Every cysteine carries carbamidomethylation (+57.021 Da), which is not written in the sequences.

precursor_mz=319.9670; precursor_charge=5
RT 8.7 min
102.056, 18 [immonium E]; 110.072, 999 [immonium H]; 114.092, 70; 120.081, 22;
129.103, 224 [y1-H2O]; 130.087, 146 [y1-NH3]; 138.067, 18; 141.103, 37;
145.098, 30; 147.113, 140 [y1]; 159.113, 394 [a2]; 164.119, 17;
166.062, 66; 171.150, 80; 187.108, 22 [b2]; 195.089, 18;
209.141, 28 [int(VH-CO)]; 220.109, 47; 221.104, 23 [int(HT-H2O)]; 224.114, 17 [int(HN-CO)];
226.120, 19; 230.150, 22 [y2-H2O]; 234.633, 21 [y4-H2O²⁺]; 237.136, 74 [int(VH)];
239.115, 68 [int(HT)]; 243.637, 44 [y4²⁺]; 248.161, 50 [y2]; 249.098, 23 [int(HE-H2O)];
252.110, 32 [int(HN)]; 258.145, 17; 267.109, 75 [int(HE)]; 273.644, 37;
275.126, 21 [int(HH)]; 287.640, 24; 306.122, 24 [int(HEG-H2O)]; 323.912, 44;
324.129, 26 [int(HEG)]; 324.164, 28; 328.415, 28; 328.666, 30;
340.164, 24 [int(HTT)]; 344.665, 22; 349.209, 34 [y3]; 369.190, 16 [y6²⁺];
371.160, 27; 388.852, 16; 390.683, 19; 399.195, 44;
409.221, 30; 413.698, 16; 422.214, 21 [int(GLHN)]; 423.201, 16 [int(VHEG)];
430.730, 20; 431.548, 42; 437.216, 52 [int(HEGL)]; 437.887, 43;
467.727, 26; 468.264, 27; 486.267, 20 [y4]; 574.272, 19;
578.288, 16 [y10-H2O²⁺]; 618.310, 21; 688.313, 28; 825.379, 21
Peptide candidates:
1. SVVHEGLHNHHTTK: 85%
PTMs: none | Formula: C68H106N24O21 | Calculated mass: 1594.7964 Da | Explained intensity: 72% | Backbone bonds with an ion: 6 of 13 | Precursor neutral mass: 1594.799 Da | Specificity: one end was not made by the enzyme | Order taken from the database: S1-V2, V3-H8, N9-H10

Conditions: Enzyme used for proteolysis: trypsin. The instrument was Q Exactive HF, and the fragmentation method was HCD.